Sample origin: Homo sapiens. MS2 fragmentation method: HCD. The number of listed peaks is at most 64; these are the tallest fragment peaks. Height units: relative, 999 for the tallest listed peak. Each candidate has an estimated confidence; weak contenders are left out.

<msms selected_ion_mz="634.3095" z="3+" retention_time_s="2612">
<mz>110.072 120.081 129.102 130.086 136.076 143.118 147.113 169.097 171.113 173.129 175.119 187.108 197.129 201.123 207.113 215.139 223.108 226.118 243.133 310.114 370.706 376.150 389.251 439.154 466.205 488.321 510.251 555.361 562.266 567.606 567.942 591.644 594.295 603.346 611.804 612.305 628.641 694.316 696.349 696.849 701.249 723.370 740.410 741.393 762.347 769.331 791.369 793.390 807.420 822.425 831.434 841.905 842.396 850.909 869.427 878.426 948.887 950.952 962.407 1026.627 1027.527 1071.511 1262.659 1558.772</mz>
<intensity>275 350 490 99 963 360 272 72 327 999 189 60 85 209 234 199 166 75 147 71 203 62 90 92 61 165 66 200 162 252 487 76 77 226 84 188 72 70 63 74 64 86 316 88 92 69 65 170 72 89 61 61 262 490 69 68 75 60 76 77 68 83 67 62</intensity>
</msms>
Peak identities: 147.11 y1, 389.25 y3, 488.32 y4, 603.35 y5, 740.41 y6, 370.71 y6++, 1262.66 y10, 696.35 y11++, 793.39 y13++, 850.91 y14++, 567.61 y14+++, 201.12 b2, 129.10 y1-H2O, 130.09 y1-NH3, 723.37 y6-NH3, 841.91 y14-H2O++, 842.40 y14-NH3++, 173.13 a2, 628.64 precursor-NH3+++, 310.11 int(N[+0.9840]GH), 439.15 int(N[+0.9840]GHE), 466.21 int(HDVN), 110.07 immonium H, 120.08 immonium F, 567.94 y14+++ isotope, 696.85 y11++ isotope
Call: SLN[+0.9840]GHEFDFIHDVNKK
Certainty: 0.99
Modifications: deamidation on N3
Elemental formula: C85H125N23O27
Theoretical neutral mass: 1899.9115 Da
Precursor error: -2.6 ppm
Share of listed intensity explained: 54%
Cleavages seen: 9 of 15
Source protein: Lactadherin (MFGE8, Q08431)
Residues: 163-178
Neutral mass: 1899.907 Da
Order taken from the database: S1-L2, G4-H5, F7-I10, N14-K15